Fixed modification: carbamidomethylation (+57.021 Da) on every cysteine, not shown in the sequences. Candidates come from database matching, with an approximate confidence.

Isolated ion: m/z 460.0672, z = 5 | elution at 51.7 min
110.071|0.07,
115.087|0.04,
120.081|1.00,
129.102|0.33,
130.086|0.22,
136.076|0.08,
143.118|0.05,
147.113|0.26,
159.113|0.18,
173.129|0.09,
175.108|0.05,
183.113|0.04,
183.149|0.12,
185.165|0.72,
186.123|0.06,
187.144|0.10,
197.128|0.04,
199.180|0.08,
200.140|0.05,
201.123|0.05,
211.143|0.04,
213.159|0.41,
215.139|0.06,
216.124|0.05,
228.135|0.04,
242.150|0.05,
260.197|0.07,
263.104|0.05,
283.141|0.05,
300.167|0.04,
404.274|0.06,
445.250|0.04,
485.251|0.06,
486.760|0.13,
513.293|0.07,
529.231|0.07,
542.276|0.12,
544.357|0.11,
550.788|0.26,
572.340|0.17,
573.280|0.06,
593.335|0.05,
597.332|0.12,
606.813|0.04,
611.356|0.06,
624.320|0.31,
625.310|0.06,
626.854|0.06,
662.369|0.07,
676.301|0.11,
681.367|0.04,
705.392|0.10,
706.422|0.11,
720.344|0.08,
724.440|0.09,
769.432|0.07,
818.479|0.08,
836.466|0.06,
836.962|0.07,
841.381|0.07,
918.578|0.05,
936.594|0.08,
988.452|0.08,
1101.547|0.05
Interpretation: LVINGKPITIFQERDPTNIK (fairly confident)
Mods: none; Calculated monoisotopic mass: 2295.2951 Da; Intensity explained: 62%; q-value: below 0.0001; Order not fixed by the main ion series: L1-V2, I3-T9, E13-D15, P16-N18
Fragment annotation: 147.113: y1 +K; 260.197: y2 +I; 572.340: y5 +PTN; 486.760: y8(2+) +ERD; 550.788: y9(2+) +Q; 624.320: y10(2+) +F; 213.159: b2 +LV; 936.594: b9; 129.102: y1-H2O; 130.086: y1-NH3; 542.276: y9-NH3(2+); 918.578: b9-H2O; 185.165: a2; 183.149: internal-PI-CO; 186.123: internal-GK; 187.144: internal-IT-CO; 197.128: internal-IT-H2O; 200.140: internal-IN-CO; 211.143: internal-PI; 215.139: internal-IT; 228.135: internal-IN; 300.167: internal-NGK; 120.081: immonium F

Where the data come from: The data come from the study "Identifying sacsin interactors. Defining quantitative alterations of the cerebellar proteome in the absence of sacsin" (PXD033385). The study's record names Homo sapiens and Mus musculus. Sample conditions: strain: C57BL/6; material: cerebellum; genotype: wild type; extract: whole tissue lysate (8 M urea); method: Orbitrap Exploris 480. The protease here was trypsin. Acquired with HCD fragmentation.